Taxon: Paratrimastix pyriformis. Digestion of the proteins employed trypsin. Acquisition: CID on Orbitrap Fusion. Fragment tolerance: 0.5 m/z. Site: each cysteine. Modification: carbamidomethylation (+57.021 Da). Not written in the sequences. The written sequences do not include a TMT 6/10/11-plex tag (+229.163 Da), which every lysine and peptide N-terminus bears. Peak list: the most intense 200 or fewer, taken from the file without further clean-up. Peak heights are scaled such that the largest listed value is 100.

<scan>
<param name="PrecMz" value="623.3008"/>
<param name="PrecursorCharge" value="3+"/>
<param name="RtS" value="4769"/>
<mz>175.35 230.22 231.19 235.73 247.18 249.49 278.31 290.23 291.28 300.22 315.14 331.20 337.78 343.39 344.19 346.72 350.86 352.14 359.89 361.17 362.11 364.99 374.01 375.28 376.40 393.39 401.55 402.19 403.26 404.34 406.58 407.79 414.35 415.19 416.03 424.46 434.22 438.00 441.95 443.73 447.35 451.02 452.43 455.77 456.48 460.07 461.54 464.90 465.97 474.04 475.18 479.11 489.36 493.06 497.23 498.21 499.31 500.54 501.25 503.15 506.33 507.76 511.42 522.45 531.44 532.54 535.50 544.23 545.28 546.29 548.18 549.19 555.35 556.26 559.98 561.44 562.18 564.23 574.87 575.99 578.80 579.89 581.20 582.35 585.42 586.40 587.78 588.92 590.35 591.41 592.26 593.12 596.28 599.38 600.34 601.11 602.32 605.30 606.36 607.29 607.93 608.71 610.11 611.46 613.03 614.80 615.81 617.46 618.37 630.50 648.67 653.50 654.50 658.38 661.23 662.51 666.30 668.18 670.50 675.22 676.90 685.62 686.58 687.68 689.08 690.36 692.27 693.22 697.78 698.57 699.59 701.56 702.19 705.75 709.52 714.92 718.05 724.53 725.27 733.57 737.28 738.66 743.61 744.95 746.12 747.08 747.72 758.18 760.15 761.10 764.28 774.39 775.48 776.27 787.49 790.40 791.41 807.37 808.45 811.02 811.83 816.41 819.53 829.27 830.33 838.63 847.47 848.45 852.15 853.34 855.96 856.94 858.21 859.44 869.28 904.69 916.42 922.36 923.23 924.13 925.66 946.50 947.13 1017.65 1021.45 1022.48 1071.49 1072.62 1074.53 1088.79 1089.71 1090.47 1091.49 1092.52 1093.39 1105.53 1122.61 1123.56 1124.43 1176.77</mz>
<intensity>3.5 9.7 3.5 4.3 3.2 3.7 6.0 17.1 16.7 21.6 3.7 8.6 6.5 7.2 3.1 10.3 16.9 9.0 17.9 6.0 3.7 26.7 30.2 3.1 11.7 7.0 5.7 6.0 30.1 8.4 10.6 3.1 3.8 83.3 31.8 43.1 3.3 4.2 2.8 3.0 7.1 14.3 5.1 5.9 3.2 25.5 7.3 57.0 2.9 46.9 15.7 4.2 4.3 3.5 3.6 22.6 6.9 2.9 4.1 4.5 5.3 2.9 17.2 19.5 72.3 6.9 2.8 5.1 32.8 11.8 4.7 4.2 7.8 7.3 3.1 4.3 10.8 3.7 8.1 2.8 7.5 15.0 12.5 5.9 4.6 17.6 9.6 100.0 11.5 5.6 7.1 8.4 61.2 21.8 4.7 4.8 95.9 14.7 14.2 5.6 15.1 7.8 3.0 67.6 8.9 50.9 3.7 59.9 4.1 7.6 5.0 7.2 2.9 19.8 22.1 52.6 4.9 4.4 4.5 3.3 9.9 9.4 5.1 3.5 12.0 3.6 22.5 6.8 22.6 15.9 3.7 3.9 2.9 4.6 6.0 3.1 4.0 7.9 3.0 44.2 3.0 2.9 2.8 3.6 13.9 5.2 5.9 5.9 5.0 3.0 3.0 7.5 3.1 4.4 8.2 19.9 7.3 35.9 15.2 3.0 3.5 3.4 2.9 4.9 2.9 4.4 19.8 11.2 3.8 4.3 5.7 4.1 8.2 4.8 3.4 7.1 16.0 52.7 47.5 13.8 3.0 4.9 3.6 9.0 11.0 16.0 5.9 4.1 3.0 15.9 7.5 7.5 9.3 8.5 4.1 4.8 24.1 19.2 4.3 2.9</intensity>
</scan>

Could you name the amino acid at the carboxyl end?
Arginine [R].

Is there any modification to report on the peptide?
Yes, it is modified: oxidation on M9.

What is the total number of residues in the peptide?
14 residues in total.

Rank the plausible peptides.
MHTFTVDDM(ox)AAIDR
Confidence in the match: 99%
Other candidates: -

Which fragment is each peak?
{"290.23": "y2", "300.22": "b3++", "346.72": "y6++", "361.17": "b1", "374.01": "b4++", "403.26": "y3", "424.46": "b5++", "498.21": "b2", "499.31": "b2 M+1", "511.42": "y9++", "522.45": "b7-H2O++", "531.44": "b7++", "545.28": "y5", "546.29": "y5 M+1", "579.89": "b8-H2O++", "588.92": "b8++", "599.38": "b3", "600.34": "b3 M+1", "617.46": "parent-H2O+++", "662.51": "b9++", "692.27": "y6", "693.22": "y6 M+1", "697.78": "b10++", "733.57": "b11++", "807.37": "y7", "808.45": "y7 M+1", "847.47": "b5 or b13++", "922.36": "y8", "946.50": "b6", "1021.45": "y9", "1122.61": "y10", "1123.56": "y10 M+1"}

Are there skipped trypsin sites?
The peptide contains none.

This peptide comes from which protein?
Dipeptidyl-peptidase 4 (PAPYR_119, A0ABQ8UZB7), residues 18 to 31.

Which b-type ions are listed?
b1, b2, b3, b4, b5, b6, b7, b8, b9, b10 and b11.